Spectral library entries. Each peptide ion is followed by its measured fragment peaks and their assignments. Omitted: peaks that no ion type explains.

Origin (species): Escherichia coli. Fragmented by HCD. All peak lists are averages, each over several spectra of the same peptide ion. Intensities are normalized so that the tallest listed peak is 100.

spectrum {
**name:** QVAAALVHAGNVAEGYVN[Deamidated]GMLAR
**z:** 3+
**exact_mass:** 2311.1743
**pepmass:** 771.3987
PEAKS
175.120|19 = y1+
200.141|73 = a2+
210.125|17 = b2-H2O+
228.136|29 = b2+
282.147|18 = b3-NH3+
299.173|10 = b3+
327.205|9 = internal AAAL
353.184|18 = b4-NH3+
386.728|12 = b8-H2O++
424.222|17 = b5-NH3+
507.781|27 = b11-H2O++
536.323|12 = b6-H2O+
537.308|13 = b6-NH3+
547.306|75 = y5+
557.320|19 = b12-H2O++
557.812|19 = b12-NH3++
592.833|11 = b13-H2O++
635.388|14 = b7-H2O+
657.354|11 = b14-H2O++
662.333|100 = y6+
685.865|11 = b15-H2O++
761.403|62 = y7+
830.404|19 = y16++
924.466|19 = y8+
981.488|60 = y9+
1015.538|31 = b11-NH3+
1043.035|25 = y21++
1110.531|38 = y10+
1114.608|19 = b12-NH3+
1181.569|38 = y11+
1185.641|11 = b13-NH3+
1371.714|14 = b15-NH3+
1451.706|21 = y14+
1522.743|18 = y15+
1659.796|10 = y16+
}
Probability correct: 99%